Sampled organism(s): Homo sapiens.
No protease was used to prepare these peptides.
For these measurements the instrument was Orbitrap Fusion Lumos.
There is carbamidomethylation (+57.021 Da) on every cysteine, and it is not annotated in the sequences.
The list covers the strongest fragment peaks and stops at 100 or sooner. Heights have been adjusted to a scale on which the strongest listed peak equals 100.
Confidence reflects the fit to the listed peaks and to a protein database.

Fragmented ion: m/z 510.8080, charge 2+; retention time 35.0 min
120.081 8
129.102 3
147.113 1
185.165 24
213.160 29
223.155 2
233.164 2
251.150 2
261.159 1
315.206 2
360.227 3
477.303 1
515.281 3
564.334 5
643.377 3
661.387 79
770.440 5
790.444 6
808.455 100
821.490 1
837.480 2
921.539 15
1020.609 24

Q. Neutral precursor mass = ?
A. 1019.601 Da, which is the difference m/z − 1.00728 multiplied by 2.

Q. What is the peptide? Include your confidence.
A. VLFPSTTKK, 99%

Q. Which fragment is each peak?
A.
m/z 120.081: immonium F
m/z 129.102: y(1)-H2O
m/z 147.113: y(1)
m/z 185.165: a(2)
m/z 213.160: b(2)
m/z 233.164: int(LF-CO)
m/z 261.159: int(LF)
m/z 360.227: b(3)
m/z 477.303: y(4)
m/z 515.281: int(PSTTK)
m/z 564.334: y(5)
m/z 643.377: y(6)-H2O
m/z 661.387: y(6)
m/z 790.444: y(7)-H2O
m/z 808.455: y(7)
m/z 921.539: y(8)
m/z 1020.609: p

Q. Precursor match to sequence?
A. Calc. m/z 510.8080, error -0.1 ppm.

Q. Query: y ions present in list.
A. y1, y4, y5, y6, y7 and y8.